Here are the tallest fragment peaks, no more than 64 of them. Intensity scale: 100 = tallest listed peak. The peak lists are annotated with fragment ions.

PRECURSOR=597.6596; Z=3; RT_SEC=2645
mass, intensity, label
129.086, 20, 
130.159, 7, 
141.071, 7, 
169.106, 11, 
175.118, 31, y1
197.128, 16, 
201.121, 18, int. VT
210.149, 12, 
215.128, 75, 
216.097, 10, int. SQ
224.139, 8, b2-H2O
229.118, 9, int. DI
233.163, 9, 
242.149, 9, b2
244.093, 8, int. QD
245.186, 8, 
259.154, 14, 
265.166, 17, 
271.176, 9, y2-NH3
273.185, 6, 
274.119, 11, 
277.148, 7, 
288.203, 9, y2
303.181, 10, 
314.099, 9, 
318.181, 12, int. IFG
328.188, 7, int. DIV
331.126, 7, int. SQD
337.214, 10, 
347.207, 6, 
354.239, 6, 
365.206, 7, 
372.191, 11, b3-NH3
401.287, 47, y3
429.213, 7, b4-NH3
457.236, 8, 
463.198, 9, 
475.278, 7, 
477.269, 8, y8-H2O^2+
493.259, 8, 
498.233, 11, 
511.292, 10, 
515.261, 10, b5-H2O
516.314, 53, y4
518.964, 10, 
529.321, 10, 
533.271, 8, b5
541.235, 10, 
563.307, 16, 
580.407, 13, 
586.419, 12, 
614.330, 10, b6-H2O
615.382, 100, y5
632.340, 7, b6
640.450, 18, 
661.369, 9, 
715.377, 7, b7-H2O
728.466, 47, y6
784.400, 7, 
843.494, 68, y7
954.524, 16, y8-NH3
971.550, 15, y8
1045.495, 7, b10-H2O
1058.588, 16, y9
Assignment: QIFGSVTSQDIVDIIR [99%]
Mods: none
Calculated monoisotopic mass: 1789.9574 Da
Mass error: -0.2 ppm
Residues whose order the peaks leave open: Q1-I2, F3-S5

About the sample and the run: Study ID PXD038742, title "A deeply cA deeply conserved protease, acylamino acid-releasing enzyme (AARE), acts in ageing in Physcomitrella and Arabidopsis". Sample conditions: organism: Physcomitrella patens. The protease here was trypsin. The instrument in this experiment was Q Exactive.